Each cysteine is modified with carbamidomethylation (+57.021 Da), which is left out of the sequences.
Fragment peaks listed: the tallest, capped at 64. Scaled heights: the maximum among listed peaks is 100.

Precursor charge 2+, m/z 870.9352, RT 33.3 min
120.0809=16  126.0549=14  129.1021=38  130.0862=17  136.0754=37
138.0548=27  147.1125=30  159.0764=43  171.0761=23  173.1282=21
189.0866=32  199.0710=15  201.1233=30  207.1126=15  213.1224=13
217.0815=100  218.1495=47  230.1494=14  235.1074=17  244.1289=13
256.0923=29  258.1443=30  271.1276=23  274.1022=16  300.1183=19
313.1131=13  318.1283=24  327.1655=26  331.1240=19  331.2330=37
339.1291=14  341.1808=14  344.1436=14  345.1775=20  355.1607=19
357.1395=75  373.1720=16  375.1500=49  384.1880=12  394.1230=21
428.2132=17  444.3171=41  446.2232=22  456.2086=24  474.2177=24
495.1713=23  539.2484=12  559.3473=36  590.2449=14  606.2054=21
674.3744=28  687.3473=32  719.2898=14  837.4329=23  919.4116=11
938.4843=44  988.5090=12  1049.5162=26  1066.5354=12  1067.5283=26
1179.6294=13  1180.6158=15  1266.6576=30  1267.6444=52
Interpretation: TDTGVSLQTYDDLLAK isolated at M+1
Confidence: 0.65
Lower-ranked matches: TDTGVSLQ(+0.98)TYDDLLAK (confidence 0.25)
Deamidation and a 13C precursor both add about 1 Da.
Protein match: Growth/differentiation factor 15 (GDF15, Q99988)
Taxon: Homo sapiens
Measured neutral mass: 1739.856 Da (M+1 peak)
What each peak is for the first candidate: 147.1125: y(1), 218.1495: y(2), 331.2330: y(3), 444.3171: y(4), 559.3473: y(5), 674.3744: y(6), 837.4329: y(7), 938.4843: y(8), 1066.5354: y(9), 1179.6294: y(10), 1266.6576: y(11), 217.0815: b(2), 318.1283: b(3), 375.1500: b(4), 474.2177: b(5), 129.1021: y(1)-H2O, 130.0862: y(1)-NH3, 201.1233: y(2)-NH3, 1049.5162: y(9)-NH3, 199.0710: b(2)-H2O, 300.1183: b(3)-H2O, 357.1395: b(4)-H2O, 456.2086: b(5)-H2O, 189.0866: a(2), 446.2232: a(5), 159.0764: internal-TG, 244.1289: internal-GVS, 256.0923: internal-DTG-H2O, 258.1443: internal-TGV, 274.1022: internal-DTG, 344.1436: internal-DDL, 345.1775: internal-TGVS, 373.1720: internal-DTGV, 394.1230: internal-YDD, 495.1713: internal-TYDD, 136.0754: immonium Y

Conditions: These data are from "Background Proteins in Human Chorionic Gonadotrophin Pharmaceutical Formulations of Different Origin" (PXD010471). Species: Homo sapiens. The digest was prepared with trypsin. Spectra were recorded on Q Exactive using HCD fragmentation.